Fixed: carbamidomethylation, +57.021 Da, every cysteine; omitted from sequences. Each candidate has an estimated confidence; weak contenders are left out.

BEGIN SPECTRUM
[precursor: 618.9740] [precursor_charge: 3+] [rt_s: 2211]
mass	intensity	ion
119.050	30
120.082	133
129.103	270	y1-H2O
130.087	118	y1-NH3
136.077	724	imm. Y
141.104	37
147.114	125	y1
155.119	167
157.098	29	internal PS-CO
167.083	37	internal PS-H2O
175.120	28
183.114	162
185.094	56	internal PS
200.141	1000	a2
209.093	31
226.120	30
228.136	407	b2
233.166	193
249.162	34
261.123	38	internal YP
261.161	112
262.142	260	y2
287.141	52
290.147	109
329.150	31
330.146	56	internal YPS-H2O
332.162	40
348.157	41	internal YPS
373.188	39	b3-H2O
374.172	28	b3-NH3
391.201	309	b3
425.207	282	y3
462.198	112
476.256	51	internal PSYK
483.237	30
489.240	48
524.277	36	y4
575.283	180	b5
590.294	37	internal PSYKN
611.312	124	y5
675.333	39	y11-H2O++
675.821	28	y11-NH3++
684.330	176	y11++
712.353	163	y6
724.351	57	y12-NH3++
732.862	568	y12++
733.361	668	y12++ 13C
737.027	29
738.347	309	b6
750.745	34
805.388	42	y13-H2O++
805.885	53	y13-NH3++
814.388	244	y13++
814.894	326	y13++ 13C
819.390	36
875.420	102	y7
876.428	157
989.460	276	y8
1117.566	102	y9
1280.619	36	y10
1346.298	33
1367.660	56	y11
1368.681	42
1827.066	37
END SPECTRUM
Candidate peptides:
1. NLYPSYKNYTSVYDK, probability 99%
PTMs: none
Elemental formula: C86H123N19O27
Monoisotopic mass: 1853.8836 Da
Share of listed intensity explained: 81%
Bonds covered: 13 of 14
Taxon: Homo sapiens
Neutral mass: 1853.900 Da
Residues the ladder does not order: N1-L2

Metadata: Species sampled: Homo sapiens. The peptides come from proteins digested with trypsin. Peptides were fragmented with HCD.